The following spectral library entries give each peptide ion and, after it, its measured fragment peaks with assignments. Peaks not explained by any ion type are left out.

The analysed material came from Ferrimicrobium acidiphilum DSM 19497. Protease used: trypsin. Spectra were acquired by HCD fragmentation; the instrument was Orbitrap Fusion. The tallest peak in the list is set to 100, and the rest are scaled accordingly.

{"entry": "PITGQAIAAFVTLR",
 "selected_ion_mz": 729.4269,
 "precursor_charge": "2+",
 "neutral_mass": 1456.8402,
 "mass_to_charge": [175.119, 183.149, 211.144, 287.135, 568.310, 720.425, 777.464, 890.550, 961.587, 1089.640, 1146.664, 1247.713],
 "intensity": [8, 44, 18, 11, 12, 13, 48, 30, 62, 15, 34, 100],
 "assignment": ["y1", "a2", "b2", "int TGQ", "b6", "precursor-H2O++", "y7", "y8", "y9", "y10", "y11", "y12"]}
Confidence: near certain

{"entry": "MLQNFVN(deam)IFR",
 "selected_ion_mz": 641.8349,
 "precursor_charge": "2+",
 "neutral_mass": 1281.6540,
 "mass_to_charge": [120.081, 175.119, 217.137, 242.153, 245.133, 373.193, 435.273, 550.299, 649.371, 796.439, 893.455, 910.482, 1021.519, 1038.539],
 "intensity": [7, 10, 60, 8, 18, 9, 26, 42, 45, 36, 12, 100, 38, 72],
 "assignment": ["immonium F", "y1", "a2", "int LQ", "b2", "b3", "y3", "y4", "y5", "y6", "y7-NH3", "y7", "y8-NH3", "y8"]}
Confidence: near certain

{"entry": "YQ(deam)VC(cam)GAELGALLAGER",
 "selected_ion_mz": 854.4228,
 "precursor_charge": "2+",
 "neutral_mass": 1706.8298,
 "mass_to_charge": [175.118, 201.123, 218.059, 229.118, 232.112, 258.108, 260.106, 265.118, 289.096, 293.113, 317.127, 361.182, 371.193, 388.165, 389.149, 392.182, 418.139, 432.220, 524.220, 545.305, 552.213, 609.234, 649.834, 652.278, 658.389, 658.835, 662.257, 680.265, 708.369, 729.425, 786.447, 809.312, 845.419, 899.531, 922.397, 1010.562, 1011.547, 1028.573, 1050.459, 1099.609, 1138.621, 1156.630, 1163.540, 1298.644, 1299.637, 1316.661, 1415.728],
 "intensity": [5, 2, 3, 2, 3, 1, 7, 23, 10, 65, 4, 12, 2, 3, 3, 16, 10, 18, 2, 17, 4, 2, 3, 3, 18, 6, 2, 5, 4, 15, 96, 6, 3, 59, 5, 4, 1, 59, 3, 27, 3, 100, 3, 3, 6, 87, 31],
 "assignment": ["y1", "int Q(deam)V-CO", "int C(cam)G", "int Q(deam)V", "int VC(cam)-CO", "int GAE", "int VC(cam)", "a2", "int C(cam)GA", "b2", "int VC(cam)G", "y3", "int GAEL", "int VC(cam)GA", "int Q(deam)VC(cam)", "b3", "int C(cam)GAE", "y4", "a4", "y5", "b4", "b5", "y13-H2O++", "a6", "y6", "y13++", "b6-H2O", "b6", "y14++", "y7", "y8", "b7", "precursor-H2O++", "y9", "b8", "y10-H2O", "y10-NH3", "y10", "b10", "y11", "y12-H2O", "y12", "b11", "y13-H2O", "y13-NH3", "y13", "y14"]}
Confidence: near certain

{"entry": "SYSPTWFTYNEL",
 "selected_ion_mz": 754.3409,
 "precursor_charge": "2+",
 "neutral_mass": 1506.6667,
 "mass_to_charge": [132.102, 136.076, 159.092, 181.098, 199.107, 216.099, 223.108, 226.083, 237.123, 243.134, 244.093, 249.125, 251.103, 261.147, 265.119, 268.129, 278.114, 286.141, 338.135, 357.180, 358.160, 367.177, 375.188, 379.163, 385.187, 407.157, 472.219, 508.207, 518.226, 520.232, 521.225, 526.229, 532.257, 536.238, 538.254, 622.275, 639.299, 694.321, 704.306, 722.319, 768.365, 769.344, 786.370, 851.376, 869.383, 952.420, 970.418, 972.451, 1115.473, 1153.538, 1170.535, 1247.552, 1376.586],
 "intensity": [28, 31, 16, 10, 16, 16, 100, 17, 10, 54, 67, 8, 75, 12, 15, 15, 30, 18, 57, 11, 16, 21, 55, 29, 15, 39, 17, 55, 22, 15, 22, 18, 18, 20, 30, 38, 44, 29, 75, 52, 22, 32, 63, 48, 24, 35, 11, 20, 17, 12, 24, 14, 15],
 "assignment": ["y1", "immonium Y", "immonium W", "int PT-H2O", "int PT", "int NE-CO", "a2", "int NE-H2O", "int TY-CO", "y2-H2O", "int NE", "int FT", "b2", "y2", "int TY", "int SPT-H2O", "int YN", "int SPT", "b3", "y3-H2O", "y3-NH3", "int PTW-H2O", "y3", "int TYN", "int PTW", "int YNE", "int SPTW", "int TYNE", "b5-H2O", "y4-H2O", "y4-NH3", "int FTYN", "int PTWF", "b5", "y4", "y5-NH3", "y5", "a6", "b6-H2O", "b6", "y6-H2O", "y6-NH3", "y6", "b7-H2O", "b7", "b8-H2O", "b8", "y7", "b9-H2O", "y9-NH3", "y9", "b10", "b11"]}
Confidence: near certain

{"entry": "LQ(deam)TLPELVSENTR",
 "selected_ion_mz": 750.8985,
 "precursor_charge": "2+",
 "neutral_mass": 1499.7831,
 "mass_to_charge": [215.139, 227.102, 243.134, 326.171, 340.187, 344.182, 429.271, 439.255, 457.266, 519.251, 522.770, 579.312, 606.285, 705.353, 741.894, 818.437, 947.479, 1026.519, 1027.509, 1044.531, 1157.615, 1258.661],
 "intensity": [4, 1, 10, 14, 2, 21, 4, 9, 3, 1, 19, 3, 9, 8, 2, 6, 4, 1, 1, 100, 4, 10],
 "assignment": ["a2", "int PE", "b2", "b3-H2O", "int LPE", "b3", "a4", "b4-H2O", "b4", "y4", "y9++", "y10++", "y5", "y6", "precursor-H2O++", "y7", "y8", "y9-H2O", "y9-NH3", "y9", "y10", "y11"]}
Confidence: near certain